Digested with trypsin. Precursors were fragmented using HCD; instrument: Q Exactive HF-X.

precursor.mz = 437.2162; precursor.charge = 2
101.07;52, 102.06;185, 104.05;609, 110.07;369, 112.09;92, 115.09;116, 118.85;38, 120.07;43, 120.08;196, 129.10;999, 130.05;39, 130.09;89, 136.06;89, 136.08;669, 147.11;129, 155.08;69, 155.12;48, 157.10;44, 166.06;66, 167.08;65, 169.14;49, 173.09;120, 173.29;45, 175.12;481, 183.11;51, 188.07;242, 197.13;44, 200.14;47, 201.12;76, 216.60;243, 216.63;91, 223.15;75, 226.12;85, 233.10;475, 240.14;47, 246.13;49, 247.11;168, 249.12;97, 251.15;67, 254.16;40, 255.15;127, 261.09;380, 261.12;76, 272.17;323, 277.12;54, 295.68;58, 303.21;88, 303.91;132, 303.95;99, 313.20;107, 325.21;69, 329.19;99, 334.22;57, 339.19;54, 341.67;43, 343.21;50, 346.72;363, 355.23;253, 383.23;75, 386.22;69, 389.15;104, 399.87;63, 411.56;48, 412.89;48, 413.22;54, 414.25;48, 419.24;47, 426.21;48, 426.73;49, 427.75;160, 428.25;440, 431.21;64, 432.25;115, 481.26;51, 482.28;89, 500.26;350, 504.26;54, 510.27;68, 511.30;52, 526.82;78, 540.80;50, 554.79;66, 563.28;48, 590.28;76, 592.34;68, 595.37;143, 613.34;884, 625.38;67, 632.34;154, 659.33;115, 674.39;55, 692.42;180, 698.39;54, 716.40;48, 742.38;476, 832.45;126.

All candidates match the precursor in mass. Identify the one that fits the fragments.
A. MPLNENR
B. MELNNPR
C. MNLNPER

Answer: B
A count of matched b and y ions gives 2 for A, 7 for B and 2 for C.

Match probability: 99%
Peak labels: y1+ = 175.12, y2+ = 272.17, y3+ = 386.22, y4+ = 500.26, y5+ = 613.34, y6+ = 742.38, b2+ = 261.09, y2-H2O+ = 254.16, y2-NH3+ = 255.15, a2+ = 233.10, Imm-E = 102.06, Imm-M = 104.05, Imm-R-NH3 = 112.09